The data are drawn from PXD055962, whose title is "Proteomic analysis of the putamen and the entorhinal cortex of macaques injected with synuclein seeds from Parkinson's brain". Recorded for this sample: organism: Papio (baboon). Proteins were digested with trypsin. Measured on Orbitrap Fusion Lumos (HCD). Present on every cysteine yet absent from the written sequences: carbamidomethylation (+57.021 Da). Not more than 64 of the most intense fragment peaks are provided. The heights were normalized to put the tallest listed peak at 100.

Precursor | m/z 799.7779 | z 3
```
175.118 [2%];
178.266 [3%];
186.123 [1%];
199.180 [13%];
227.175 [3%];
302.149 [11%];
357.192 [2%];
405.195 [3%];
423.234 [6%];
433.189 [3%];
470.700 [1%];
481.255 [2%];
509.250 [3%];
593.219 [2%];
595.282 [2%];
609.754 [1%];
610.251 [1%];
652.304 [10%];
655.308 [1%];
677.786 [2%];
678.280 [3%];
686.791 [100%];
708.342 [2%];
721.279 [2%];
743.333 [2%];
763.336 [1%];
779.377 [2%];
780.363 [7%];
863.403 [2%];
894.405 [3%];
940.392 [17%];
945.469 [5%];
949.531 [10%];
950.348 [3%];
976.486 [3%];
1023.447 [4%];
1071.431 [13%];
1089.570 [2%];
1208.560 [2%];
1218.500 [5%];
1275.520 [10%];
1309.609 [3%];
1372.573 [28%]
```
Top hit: GLESLPPLRPQQNPVLPVTGER (prob. 60%)
Precursor neutral mass: 2396.312 Da
Fragment assignments: 175.118 y1, 949.531 y17++
Another precursor seems to contribute: IIPGFMCQGGDFTR (2+), giving 227.175 b2, 423.234 y3, 595.282 y5, 652.304 y6, 780.363 y7, 940.392 y8, 1071.431 y9, 1218.500 y10, 1275.520 y11, 1372.573 y12